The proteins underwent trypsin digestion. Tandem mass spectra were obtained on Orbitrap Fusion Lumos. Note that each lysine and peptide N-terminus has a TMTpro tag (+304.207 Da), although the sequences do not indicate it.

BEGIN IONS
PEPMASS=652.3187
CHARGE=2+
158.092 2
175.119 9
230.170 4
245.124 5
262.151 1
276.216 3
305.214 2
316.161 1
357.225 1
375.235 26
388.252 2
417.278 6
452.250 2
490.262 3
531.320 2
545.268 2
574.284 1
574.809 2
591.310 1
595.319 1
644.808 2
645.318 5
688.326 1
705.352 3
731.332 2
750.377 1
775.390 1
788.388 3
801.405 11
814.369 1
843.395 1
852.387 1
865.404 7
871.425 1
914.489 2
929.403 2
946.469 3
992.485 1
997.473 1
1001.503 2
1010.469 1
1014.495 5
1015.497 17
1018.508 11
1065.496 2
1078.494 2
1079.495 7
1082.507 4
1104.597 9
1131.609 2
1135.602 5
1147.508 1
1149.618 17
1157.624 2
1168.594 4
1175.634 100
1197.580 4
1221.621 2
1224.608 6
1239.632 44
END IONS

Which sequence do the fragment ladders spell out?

The precursor, m/z 652.3187 with charge state 2+, has neutral mass 1302.623 Da.

We read the y series from the C-terminus, starting from water plus a proton (19.018):
y1 175.119: +156.101 = R
y2 262.151: +87.032 = S
y3 375.235: +113.084 = L/I
y4 490.262: +115.027 = D
y5 591.310: +101.048 = T
y6 705.352: +114.042 = N
y7 852.387: +147.035 = M(+15.99)
From the end of the y ladder to the whole peptide (MH+): 451.24 = M(+15.99) with the terminal +304.21

b series, read from the N-terminus, starting from a proton (1.007):
b1 452.250: +451.243 = M(+15.99) with the terminal +304.21
b 814.369: +362.119 = an open gap
b 929.403: +115.034 = D
Going from the last b ion to the whole peptide (MH+ minus water): 356.22 = an open gap

Sequence matched: M(+15.99)M(+15.99)NTDLSR (theoretical mass 1302.623 Da). Telling L from I takes more than these masses.

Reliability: high
Explained peaks: y1 = 175.119 | y2 = 262.151 | y3 = 375.235 | y4 = 490.262 | y5 = 591.310 | y6 = 705.352 | y7 = 852.387 | b1 = 452.250 | b4 = 814.369 | b5 = 929.403 | y1-NH3 = 158.092 | y2-NH3 = 245.124 | y3-H2O = 357.225 | y5-NH3 = 574.284 | y6-NH3 = 688.326 | y7-CH4SO = 788.388 | b4-CH4SO = 750.377 | b5-CH4SO = 865.404 | whole tag = 305.214